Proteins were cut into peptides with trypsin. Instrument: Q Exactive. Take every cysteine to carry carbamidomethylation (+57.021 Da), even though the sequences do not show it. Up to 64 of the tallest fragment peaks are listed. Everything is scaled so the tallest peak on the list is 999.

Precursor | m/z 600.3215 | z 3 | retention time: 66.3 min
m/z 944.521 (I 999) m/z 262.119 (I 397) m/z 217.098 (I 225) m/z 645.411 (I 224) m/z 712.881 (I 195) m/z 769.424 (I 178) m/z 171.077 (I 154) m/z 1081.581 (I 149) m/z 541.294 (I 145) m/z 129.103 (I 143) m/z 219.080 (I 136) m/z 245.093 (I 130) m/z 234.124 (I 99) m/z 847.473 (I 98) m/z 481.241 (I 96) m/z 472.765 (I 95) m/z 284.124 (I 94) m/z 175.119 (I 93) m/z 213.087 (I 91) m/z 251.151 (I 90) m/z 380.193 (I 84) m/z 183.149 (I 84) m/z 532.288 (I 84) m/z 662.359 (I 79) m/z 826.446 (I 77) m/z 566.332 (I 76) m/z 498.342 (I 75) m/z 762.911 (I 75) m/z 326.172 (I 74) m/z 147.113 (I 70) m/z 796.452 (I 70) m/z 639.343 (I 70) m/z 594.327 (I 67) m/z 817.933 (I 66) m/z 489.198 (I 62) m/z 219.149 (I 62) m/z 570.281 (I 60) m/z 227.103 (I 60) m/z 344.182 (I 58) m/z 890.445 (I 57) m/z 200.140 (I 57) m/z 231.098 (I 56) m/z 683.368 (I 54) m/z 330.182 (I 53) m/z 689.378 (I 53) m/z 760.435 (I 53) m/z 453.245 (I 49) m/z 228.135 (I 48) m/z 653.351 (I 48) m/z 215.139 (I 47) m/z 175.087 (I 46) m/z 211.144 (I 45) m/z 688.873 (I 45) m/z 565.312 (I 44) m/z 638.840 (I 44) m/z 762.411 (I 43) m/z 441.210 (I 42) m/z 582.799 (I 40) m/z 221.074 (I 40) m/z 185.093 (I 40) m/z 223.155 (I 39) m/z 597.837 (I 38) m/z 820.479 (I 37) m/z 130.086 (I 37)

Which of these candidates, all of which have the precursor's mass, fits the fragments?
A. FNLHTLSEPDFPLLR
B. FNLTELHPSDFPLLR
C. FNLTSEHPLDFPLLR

FNLTELHPSDFPLLR, option B. The number of matched b and y ions is 8 for A, 15 for B and 9 for C.

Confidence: 99%
Peak identities:
* 944.521 = y8
* 262.119 = b2
* 645.411 = y5
* 712.881 = y12(2+)
* 769.424 = y13(2+)
* 1081.581 = y9
* 541.294 = y9(2+)
* 245.093 = b2-NH3
* 234.124 = a2
* 847.473 = y7
* 481.241 = internal-TELH
* 472.765 = y8(2+)
* 175.119 = y1
* 213.087 = internal-TE-H2O
* 251.151 = internal-LH
* 380.193 = internal-ELH
* 183.149 = internal-PL-CO
* 532.288 = y9-H2O(2+)
* 662.359 = y11(2+)
* 826.446 = y14(2+)
* 498.342 = y4
* 326.172 = internal-LTE-H2O
* 817.933 = y14-NH3(2+)
* 344.182 = internal-LTE
* 200.140 = internal-NL-CO
* 231.098 = internal-TE
* 760.435 = y6
* 228.135 = internal-NL
* 653.351 = y11-H2O(2+)
* 215.139 = internal-LT
* 211.144 = internal-PL
* 185.093 = internal-PS
* 223.155 = internal-LH-CO
* 597.837 = y10(2+)